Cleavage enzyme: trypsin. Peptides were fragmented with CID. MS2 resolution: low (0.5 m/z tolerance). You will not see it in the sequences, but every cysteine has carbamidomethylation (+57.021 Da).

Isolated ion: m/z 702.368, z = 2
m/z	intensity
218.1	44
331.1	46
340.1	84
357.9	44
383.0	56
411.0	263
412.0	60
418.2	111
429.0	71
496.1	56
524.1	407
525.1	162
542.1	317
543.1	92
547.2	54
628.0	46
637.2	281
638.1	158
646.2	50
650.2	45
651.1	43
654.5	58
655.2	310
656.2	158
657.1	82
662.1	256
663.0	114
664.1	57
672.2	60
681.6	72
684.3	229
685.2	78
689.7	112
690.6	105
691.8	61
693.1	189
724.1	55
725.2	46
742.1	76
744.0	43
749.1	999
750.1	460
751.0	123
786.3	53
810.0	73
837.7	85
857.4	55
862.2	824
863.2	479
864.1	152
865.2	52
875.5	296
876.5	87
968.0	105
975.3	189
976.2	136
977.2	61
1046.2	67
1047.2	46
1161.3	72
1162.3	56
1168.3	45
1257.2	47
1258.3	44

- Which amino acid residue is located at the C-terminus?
  It is lysine (K).

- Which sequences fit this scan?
  ELDALLSDESLAK (confidence 99%)

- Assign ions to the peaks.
  y7 at 749.1, y8 at 862.2, y8 13C at 863.2, y7 13C at 750.1, b5-18 or y10^2 at 524.1, b5 at 542.1, b6 at 655.2, b6-18 at 637.2, b4-18 at 411.0, y6 at 662.1, y9 at 975.3, p-18^2 at 693.1, b6 13C at 656.2, y9 13C at 976.2, y6 13C at 663.0, y4 at 418.2, b5 13C at 543.1, b3-18 at 340.1, b7 at 742.1, y11 at 1161.3, b4 at 429.0, b4-18 13C at 412.0, y11 13C at 1162.3, b7-18 at 724.1, b8 at 857.4, y5 at 547.2, y3 at 331.1, b11-18 at 1168.3, b3 at 357.9, y2 at 218.1

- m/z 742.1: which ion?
  You are looking at b7 at m/z 742.1, which corresponds to the first 7 residues (ELDALLS), charge 1+.

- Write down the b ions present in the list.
  b3, b4, b5, b6, b7 and b8.

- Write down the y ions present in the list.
  y2, y3, y4, y5, y6, y7, y8, y9 and y11.

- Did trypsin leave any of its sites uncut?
  Zero.